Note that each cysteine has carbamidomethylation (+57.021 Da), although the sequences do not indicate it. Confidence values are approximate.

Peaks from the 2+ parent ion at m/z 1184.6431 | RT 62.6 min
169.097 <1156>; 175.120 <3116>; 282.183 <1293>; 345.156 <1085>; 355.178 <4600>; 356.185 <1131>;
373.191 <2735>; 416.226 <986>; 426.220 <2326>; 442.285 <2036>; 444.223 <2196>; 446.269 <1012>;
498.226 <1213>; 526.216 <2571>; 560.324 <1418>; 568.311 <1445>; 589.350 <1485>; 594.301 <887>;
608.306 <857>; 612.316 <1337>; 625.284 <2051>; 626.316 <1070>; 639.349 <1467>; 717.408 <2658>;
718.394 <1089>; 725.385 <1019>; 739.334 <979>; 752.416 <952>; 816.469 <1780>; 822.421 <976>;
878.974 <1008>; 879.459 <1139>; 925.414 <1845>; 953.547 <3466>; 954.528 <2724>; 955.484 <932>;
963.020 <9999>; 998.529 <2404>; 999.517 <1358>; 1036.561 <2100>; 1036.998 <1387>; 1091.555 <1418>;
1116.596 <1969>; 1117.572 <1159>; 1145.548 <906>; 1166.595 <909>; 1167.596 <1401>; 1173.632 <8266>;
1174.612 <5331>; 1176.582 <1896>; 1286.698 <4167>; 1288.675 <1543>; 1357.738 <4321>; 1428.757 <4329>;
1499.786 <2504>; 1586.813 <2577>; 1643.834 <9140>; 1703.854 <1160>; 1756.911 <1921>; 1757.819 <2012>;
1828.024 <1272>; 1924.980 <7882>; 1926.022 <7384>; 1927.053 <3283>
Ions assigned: {"y1 +R": 175.120, "y4 +GPL": 442.285, "y5 +F": 589.350, "y6 +Q": 717.408, "y7 +V": 816.469, "y8 +H": 953.547, "y9 +Y": 1116.596, "y10 +G": 1173.632, "y11 +L": 1286.698, "y12 +A": 1357.738, "y13 +A": 1428.757, "y14 +A": 1499.786, "y15 +S": 1586.813, "y16 +G": 1643.834, "y16 2+": 822.421, "y17 2+ +L": 878.974, "y19 2+ +PA": 963.020, "y20 2+ +A": 998.529, "b3 +VSW": 373.191, "b4 +A": 444.223, "b6 +PA": 612.316, "b7 +L": 725.385, "y19-NH3 2+": 954.528, "b2-H2O": 169.097, "b3-H2O": 355.178, "b4-H2O": 426.220, "b6-H2O": 594.301, "b19-NH3 2+": 955.484, "a4": 416.226, "int. SWA": 345.156}
Best candidate: VSWAPALGSAAALGYHVQFGPLR - firm
Mods: none | Monoisotopic mass: 2367.2488 Da | Share of listed intensity explained: 57% | Cleavages seen: 17 of 22 | Protein: von Willebrand factor A domain-containing protein 1 (VWA1, Q6PCB0) | Location: 350-372 | Organism: Homo sapiens | Neutral mass: 2367.272 Da | Residues whose order the peaks leave open: V1-W3, P5-A6, G20-L22

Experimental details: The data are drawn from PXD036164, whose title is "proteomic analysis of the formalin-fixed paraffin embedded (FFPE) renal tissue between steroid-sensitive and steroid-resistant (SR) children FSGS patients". Source organism: Homo sapiens. The proteins underwent trypsin digestion. These are HCD spectra acquired on Q Exactive HF.